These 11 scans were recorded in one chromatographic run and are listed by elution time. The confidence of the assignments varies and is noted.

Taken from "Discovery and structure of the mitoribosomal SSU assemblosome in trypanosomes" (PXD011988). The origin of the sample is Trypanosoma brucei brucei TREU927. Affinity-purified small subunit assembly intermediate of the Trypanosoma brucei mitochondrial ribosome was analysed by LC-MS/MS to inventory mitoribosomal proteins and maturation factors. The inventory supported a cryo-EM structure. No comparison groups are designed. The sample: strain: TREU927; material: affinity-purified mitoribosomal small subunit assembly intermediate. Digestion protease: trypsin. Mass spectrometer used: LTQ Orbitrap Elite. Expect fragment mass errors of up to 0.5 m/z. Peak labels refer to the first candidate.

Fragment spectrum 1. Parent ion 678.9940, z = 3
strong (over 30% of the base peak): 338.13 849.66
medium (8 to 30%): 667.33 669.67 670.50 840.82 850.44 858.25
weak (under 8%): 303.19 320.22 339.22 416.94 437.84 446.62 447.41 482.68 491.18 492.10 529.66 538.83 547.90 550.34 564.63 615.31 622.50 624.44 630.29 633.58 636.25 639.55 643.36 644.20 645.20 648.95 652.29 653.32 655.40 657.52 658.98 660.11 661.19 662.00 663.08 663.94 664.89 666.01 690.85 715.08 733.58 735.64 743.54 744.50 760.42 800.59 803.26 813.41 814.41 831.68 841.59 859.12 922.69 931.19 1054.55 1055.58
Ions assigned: 338.13: y2+ +YR | 550.34: y4+ +PD | 760.42: y6+ +PL | 858.25: y15++ | 538.83: b9++ | 849.66: b15++ | 303.19: b2-NH3+ | 840.82: b15-H2O++ or b15-NH3++
Top candidate: YRPHQSGIDQAPLPDYR plus a sodium ion in place of a proton (+21.982 Da), site not determined (prob. 0.90)

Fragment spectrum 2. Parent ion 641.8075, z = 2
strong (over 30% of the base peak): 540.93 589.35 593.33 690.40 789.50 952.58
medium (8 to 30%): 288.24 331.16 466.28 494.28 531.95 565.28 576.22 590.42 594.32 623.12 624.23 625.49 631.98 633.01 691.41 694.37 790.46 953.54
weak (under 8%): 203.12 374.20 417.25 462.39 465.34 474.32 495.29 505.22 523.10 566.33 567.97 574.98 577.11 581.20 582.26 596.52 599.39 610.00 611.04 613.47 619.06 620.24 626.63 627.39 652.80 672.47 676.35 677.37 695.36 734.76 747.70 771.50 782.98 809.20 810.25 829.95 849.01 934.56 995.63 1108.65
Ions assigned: 288.24: y2+ +IR | 417.25: y3+ +E | 474.32: y4+ +G | 589.35: y5+ +N[Deamidated] | 690.40: y6+ +T | 789.50: y7+ +V | 952.58: y8+ +Y | 540.93: y9++ +Q | 203.12: b2+ +MA | 331.16: b3+ +Q | 494.28: b4+ +Y | 593.33: b5+ +V | 694.37: b6+ +T | 1108.65: b10+ | 672.47: y6-H2O+ | 771.50: y7-H2O+ | 934.56: y8-H2O+ | 531.95: y9-H2O++ | 676.35: b6-H2O+ | 466.28: a4+ | 576.22: b5-NH3+ or y10++ | 495.29: b4+ isotope | 590.42: y5+ isotope | 594.32: b5+ isotope | 691.41: y6+ isotope | 695.36: b6+ isotope | 790.46: y7+ isotope | 953.54: y8+ isotope
Top candidate: MAQYVTN[Deamidated]GEIR (prob. 0.99)

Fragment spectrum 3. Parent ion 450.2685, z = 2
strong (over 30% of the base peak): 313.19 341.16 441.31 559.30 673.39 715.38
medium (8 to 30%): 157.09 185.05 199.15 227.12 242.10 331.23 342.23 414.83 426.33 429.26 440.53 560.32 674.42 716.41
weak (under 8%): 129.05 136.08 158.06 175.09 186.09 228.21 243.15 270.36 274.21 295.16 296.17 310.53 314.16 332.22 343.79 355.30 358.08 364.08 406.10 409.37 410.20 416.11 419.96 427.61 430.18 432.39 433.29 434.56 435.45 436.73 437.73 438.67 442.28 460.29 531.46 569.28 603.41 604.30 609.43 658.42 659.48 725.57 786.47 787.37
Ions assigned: 175.09: y1+ +R | 274.21: y2+ +V | 331.23: y3+ +G | 559.30: y5+ +LN[Deamidated] | 658.42: y6+ +V | 715.38: y7+ +G | 414.83: y8++ +L | 185.05: b2+ +AL | 242.10: b3+ +G | 341.16: b4+ +V | 569.28: b6+ +LN[Deamidated] | 313.19: y3-H2O+ | 429.26: y4-NH3+ | 157.09: a2+ or y1-H2O+ | 441.31: parent-H2O++ | 430.18: y4-NH3+ isotope | 560.32: y5+ isotope | 659.48: y6+ isotope | 716.41: y7+ isotope
Top candidate: ALGVLN[Deamidated]GVR (prob. 0.98)

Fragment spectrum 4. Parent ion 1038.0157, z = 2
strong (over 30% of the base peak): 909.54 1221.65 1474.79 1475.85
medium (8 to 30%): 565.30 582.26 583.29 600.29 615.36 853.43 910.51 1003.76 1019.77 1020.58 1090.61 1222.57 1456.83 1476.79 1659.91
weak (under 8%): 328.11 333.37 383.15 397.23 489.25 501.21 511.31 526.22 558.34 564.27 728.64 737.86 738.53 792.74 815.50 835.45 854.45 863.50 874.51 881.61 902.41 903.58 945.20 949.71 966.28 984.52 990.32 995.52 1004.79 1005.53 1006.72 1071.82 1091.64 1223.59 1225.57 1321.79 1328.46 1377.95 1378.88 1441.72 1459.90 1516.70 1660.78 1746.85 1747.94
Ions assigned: 501.21: y4+ | 815.50: y7+ +AQD | 902.41: y8+ +S | 1475.85: y12+ | 738.53: y12++ | 1659.91: y14+ +SP | 945.20: y17++ +SAA | 397.23: b5-H2O+ | 582.26: b7-NH3+ | 1441.72: b14-NH3+ | 583.29: b7-NH3+ isotope | 1476.79: y12+ isotope | 1660.78: y14+ isotope
Top candidate: KGSAASPSWYHSAQDAVRR isolated at M+1 (prob. 0.75) or other (prob. 0.25)

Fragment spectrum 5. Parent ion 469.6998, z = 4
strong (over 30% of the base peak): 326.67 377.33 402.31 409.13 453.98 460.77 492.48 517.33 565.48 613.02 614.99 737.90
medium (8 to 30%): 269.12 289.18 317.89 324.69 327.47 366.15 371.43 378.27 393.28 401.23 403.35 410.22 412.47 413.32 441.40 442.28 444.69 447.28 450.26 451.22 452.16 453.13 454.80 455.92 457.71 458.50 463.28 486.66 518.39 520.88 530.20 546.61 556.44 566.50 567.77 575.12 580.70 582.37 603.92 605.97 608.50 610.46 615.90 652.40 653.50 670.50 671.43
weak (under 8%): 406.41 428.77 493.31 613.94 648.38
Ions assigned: 289.18: y2+ +NR | 402.31: y3+ +L | 517.33: y4+ +D | 648.38: y5+ +M | 613.02: y10++ | 670.50: y11++ +D | 652.40: b5+ | 565.48: b9++ | 377.33: b9+++ | 614.99: b10++ +V | 453.98: b11+++ +M | 737.90: b12++ +D | 492.48: b12+++ | 518.39: y4+ isotope
Top candidate: HFDHDPNLDVMDLNR with a calcium ion in place of two protons (+37.947 Da); the site is not settled (prob. 0.90)

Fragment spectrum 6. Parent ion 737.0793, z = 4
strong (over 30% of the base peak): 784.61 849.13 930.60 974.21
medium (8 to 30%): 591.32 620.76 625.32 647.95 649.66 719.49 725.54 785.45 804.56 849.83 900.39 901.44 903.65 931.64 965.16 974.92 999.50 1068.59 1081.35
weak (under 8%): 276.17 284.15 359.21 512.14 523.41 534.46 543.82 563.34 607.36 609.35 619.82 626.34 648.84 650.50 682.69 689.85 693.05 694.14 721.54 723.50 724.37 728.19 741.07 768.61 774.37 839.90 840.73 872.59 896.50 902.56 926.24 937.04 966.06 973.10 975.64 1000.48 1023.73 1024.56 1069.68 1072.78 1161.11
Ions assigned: 359.21: y3+ +IAR | 647.95: y12++ | 741.07: y13++ +W | 784.61: y14++ +S | 849.13: y15++ +E | 930.60: y16++ +Y | 620.76: y16+++ | 974.21: y17++ +S | 649.66: y17+++ | 1023.73: y18++ +V | 1161.11: y20++ +C[Carbamidomethyl]D | 849.83: y22+++ +LL | 625.32: b5+ | 900.39: b7+ +C[Carbamidomethyl]D | 999.50: b8+ +V | 543.82: b9++ +S | 689.85: b11++ +YE | 896.50: y8-H2O+ | 965.16: y17-H2O++ | 607.36: b5-H2O+ | 1081.35: y19++ or b18++ | 626.34: b5+ isotope | 901.44: b7+ isotope | 1000.48: b8+ isotope
Top candidate: HTC[Carbamidomethyl]LLC[Carbamidomethyl]DVSYESWGDHAESTTHIAR (prob. 0.99)
Cleavage: one end was not made by the enzyme

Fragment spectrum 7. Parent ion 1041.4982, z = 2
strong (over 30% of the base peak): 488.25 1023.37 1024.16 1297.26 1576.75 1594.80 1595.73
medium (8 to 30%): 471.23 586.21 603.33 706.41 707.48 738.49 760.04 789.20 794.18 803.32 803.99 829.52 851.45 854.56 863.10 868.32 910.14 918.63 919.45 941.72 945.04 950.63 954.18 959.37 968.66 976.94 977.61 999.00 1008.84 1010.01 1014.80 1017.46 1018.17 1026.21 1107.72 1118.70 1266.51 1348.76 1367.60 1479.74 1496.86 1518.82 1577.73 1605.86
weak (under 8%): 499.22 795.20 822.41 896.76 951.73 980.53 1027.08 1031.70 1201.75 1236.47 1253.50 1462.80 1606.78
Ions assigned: nothing assigned
Top candidate: unassigned

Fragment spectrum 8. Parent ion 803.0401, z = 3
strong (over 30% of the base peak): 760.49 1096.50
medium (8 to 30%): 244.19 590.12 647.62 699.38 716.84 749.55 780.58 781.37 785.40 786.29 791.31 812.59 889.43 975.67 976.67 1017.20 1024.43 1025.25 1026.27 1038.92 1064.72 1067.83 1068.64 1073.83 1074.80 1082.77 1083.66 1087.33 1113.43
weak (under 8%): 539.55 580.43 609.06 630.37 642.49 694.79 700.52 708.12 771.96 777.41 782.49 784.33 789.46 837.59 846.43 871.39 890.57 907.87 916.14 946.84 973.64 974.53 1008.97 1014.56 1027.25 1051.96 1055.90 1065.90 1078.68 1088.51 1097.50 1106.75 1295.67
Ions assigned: 244.19: y2+ +PK | 699.38: y6+ | 812.59: y7+ +L | 975.67: y8+ +Y | 1106.75: y9+ +M | 916.14: y16++ | 973.64: y17++ +D | 1024.43: y18++ +T | 1067.83: y19++ +S | 1096.50: y20++ +G | 749.55: b8+ | 1014.56: b10+ +HQ | 1113.43: b11+ +V | 716.84: b14++ +TSM | 1082.77: b20++ | 642.49: b13-H2O++ | 789.46: b15-H2O++ | 1017.20: b19-H2O++ | 700.52: y6+ isotope | 976.67: y8+ isotope
Top candidate: SEGSTDN[Deamidated]GHQVTSMYLNDLLPK (prob. 0.85) or SEGSTDNGHQ[Deamidated]VTSMYLNDLLPK (prob. 0.05)

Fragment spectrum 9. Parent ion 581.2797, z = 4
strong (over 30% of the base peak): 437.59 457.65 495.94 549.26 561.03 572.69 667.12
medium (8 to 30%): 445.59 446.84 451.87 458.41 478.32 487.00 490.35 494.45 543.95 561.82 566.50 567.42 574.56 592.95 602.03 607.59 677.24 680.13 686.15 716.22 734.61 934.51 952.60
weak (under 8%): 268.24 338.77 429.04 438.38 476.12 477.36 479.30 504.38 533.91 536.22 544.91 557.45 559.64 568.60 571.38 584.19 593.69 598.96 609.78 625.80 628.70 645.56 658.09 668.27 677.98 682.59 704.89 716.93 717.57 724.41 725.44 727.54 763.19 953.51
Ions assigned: nothing assigned
Top candidate: no reliable match

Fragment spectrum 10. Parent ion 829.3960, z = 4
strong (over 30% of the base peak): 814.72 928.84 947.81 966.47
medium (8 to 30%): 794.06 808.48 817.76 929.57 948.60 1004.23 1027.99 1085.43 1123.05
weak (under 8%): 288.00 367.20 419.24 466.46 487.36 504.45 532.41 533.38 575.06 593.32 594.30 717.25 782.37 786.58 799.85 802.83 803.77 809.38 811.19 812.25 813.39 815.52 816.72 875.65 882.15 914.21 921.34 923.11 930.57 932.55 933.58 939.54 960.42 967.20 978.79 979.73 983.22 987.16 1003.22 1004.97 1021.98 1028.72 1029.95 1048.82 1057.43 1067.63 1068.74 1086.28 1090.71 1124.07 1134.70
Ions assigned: nothing assigned
Top candidate: unknown

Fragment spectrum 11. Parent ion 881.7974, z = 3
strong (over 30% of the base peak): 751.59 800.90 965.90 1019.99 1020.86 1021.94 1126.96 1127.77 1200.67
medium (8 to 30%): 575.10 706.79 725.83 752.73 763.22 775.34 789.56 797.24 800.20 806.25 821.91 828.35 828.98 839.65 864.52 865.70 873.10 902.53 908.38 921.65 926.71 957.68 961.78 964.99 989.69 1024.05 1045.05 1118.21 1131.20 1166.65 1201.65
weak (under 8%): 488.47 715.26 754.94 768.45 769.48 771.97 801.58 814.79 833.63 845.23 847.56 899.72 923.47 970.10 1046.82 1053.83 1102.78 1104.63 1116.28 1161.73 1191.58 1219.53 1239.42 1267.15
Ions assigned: nothing assigned
Top candidate: unidentified